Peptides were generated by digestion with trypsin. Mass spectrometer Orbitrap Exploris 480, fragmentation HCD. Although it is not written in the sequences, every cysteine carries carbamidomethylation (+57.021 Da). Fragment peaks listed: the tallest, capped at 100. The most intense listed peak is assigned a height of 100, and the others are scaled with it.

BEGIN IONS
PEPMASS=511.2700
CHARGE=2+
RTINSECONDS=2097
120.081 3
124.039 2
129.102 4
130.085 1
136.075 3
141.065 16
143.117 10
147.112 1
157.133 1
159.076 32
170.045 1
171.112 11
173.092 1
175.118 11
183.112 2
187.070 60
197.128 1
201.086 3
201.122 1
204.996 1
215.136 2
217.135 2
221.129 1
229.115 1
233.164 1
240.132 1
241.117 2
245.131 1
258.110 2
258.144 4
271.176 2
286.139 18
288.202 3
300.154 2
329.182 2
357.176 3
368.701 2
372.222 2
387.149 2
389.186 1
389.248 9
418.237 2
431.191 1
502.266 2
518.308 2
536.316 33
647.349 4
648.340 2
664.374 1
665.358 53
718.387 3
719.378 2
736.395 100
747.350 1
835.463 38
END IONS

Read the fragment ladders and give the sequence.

The 2+ precursor at m/z 511.2700 corresponds to a neutral mass of 1020.525 Da.

From the C-terminus, the y series, with water plus one proton (19.018) as its origin:
y1 175.118: +156.100 = R
y2 288.202: +113.084 = L/I
y3 389.248: +101.046 = T
y4 536.316: +147.068 = F
y5 665.358: +129.042 = E
y6 736.395: +71.037 = A
y7 835.463: +99.068 = V
What is left from the last y ion to MH+: 186.07 = possibly W, or A + D, or E + G

Reading the b ions from the N-terminus, with a proton (1.007) as the start:
b(n) 187.070: +186.063 = possibly W, or A + D, or E + G
b(n) 286.139: +99.069 = V
b(n) 357.176: +71.037 = A

Combined: [186.063]VAEFTLR. These steps give only the mass of each gap. Mass does not tell L from I, so L stands for either.

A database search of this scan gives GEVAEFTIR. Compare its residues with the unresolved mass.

- GE: calculated 186.064, observed 186.063
The peptide's calculated mass is 1020.524 Da.

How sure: 99%
Annotated peaks: 120.081 -> imm F; 143.117 -> int(VA-28); 159.076 -> a2; 171.112 -> int(VA); 173.092 -> int(AE-28); 175.118 -> y1; 187.070 -> b2; 197.128 -> int(TI-18); 201.086 -> int(AE); 201.122 -> int(EV-28); 215.136 -> int(TI); 229.115 -> int(EV); 258.144 -> a3; 271.176 -> y2-17; 286.139 -> b3; 288.202 -> y2; 300.154 -> int(EVA); 329.182 -> a4; 357.176 -> b4; 368.701 -> y6^2+; 372.222 -> y3-17; 389.248 -> y3; 418.237 -> y7^2+; 502.266 -> precursor-18^2+; 518.308 -> y4-18; 536.316 -> y4; 647.349 -> y5-18; 665.358 -> y5; 718.387 -> y6-18; 736.395 -> y6; 835.463 -> y7